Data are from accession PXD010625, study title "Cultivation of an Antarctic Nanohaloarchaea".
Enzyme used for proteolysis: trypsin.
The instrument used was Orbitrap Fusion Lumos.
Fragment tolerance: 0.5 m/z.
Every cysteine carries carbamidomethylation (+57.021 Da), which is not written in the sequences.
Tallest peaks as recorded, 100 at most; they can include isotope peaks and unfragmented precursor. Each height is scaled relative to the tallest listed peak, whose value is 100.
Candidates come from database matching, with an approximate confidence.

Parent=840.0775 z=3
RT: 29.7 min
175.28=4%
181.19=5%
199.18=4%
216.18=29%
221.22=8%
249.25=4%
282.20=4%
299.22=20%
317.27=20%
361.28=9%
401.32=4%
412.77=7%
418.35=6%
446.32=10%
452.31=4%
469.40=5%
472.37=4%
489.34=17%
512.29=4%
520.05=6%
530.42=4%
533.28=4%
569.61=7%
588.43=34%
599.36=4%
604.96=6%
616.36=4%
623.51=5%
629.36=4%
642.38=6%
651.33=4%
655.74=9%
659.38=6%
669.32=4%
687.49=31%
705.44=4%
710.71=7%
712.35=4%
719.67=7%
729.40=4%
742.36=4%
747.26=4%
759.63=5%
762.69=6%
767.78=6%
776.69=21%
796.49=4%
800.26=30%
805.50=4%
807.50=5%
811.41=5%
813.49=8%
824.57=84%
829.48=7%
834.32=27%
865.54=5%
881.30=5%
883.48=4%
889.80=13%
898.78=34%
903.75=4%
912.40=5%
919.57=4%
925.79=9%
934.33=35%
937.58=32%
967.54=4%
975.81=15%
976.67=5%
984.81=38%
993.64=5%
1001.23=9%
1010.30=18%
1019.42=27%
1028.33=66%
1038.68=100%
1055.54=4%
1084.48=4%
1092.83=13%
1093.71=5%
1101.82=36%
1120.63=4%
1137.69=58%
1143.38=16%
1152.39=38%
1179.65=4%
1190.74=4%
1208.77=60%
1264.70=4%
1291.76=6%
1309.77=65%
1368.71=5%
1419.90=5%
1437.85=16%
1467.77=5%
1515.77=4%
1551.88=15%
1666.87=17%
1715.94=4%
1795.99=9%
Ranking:
1. SQTFSTAEDNQTAVTIHVVQGER (secure)
Modified residues: none | Elemental formula: C105H168N32O40 | Precursor mass error: +0.4 ppm | Matched intensity: 78% | Bond coverage: 20 of 22 | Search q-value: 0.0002 | Order taken from the database: S1-Q2, G21-E22
Peak labels:
| m/z | ion |
|---|---|
| 175.28 | y1+ |
| 181.19 | y3++ |
| 199.18 | b2-NH3+ |
| 216.18 | b2+ |
| 299.22 | b3-H2O+ |
| 317.27 | b3+ |
| 361.28 | y3+ |
| 412.77 | y7++ |
| 446.32 | b4-H2O+ |
| 469.40 | y8++ |
| 472.37 | y4-NH3+ |
| 489.34 | y4+ |
| 520.05 | y9++ |
| 533.28 | b5-H2O+ |
| 569.61 | y10++ |
| 588.43 | y5+ |
| 604.96 | y11++ |
| 655.74 | y12++ or b12++ |
| 687.49 | y6+ |
| 705.44 | b7-H2O+ |
| 719.67 | y13++ |
| 776.69 | y14++ |
| 807.50 | y7-NH3+ |
| 824.57 | y7+ |
| 889.80 | y16-H2O++ |
| 898.78 | y16++ |
| 919.57 | y8-H2O+ |
| 934.33 | y17++ |
| 937.58 | y8+ |
| 967.54 | b9+ |
| 975.81 | y18-H2O++ |
| 984.81 | y18++ |
| 1019.42 | y19-H2O++ or y19-NH3++ |
| 1028.33 | y19++ |
| 1038.68 | y9+ |
| 1092.83 | y20-H2O++ |
| 1101.82 | y20++ |
| 1137.69 | y10+ |
| 1143.38 | y21-H2O++ |
| 1152.39 | y21++ |
| 1190.74 | y11-H2O+ |
| 1208.77 | y11+ |
| 1291.76 | y12-H2O+ |
| 1309.77 | y12+ |
| 1419.90 | y13-H2O+ |
| 1437.85 | y13+ |
| 1551.88 | y14+ |
| 1666.87 | y15+ |
| 1795.99 | y16+ |